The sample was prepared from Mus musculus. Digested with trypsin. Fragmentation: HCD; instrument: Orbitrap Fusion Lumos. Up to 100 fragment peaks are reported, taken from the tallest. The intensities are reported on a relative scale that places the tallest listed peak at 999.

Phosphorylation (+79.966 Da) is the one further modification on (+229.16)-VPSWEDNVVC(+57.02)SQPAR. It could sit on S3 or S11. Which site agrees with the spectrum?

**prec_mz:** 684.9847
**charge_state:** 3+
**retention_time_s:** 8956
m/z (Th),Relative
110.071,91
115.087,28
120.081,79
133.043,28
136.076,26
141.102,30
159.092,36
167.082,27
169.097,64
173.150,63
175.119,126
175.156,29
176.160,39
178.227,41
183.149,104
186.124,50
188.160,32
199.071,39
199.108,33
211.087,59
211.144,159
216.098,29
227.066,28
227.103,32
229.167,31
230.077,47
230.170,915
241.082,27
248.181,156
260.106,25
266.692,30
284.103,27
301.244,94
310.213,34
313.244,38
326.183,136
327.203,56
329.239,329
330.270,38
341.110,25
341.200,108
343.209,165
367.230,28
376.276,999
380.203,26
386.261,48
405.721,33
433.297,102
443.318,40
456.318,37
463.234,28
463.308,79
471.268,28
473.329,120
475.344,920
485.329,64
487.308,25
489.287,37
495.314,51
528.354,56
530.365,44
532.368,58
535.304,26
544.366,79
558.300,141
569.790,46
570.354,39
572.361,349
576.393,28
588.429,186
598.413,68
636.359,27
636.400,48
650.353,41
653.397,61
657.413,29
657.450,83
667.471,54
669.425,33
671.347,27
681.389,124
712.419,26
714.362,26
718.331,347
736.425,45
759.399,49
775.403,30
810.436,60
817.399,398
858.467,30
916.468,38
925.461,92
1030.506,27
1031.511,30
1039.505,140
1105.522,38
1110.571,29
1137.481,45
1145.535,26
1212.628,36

The modified site is S3, giving (+229.16)-VPS(+79.97)WEDNVVC(+57.02)SQPAR. There is a fit between y5 at 558.300, y6 at 718.331 and y7 at 817.399 and S3, and none between y5 at 558.300, y6 at 718.331 and y7 at 817.399 and S11.

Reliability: very strong
Marked peaks: y1 175.119, y3 343.209, y4 471.268, y5 558.300, y6 718.331, y7 817.399, y8 916.468, y9 1030.506, y10 1145.535, b1 329.239, b7 1137.481, y3-NH3 326.183, b3-H3PO4 495.314, b4-H3PO4 681.389, b5-H3PO4 810.436, b6-H3PO4 925.461, b7-H3PO4 1039.505, a1 301.244, immonium C(cam) 133.043, immonium W 159.092, tag ion 230.170, y9 13C 1031.511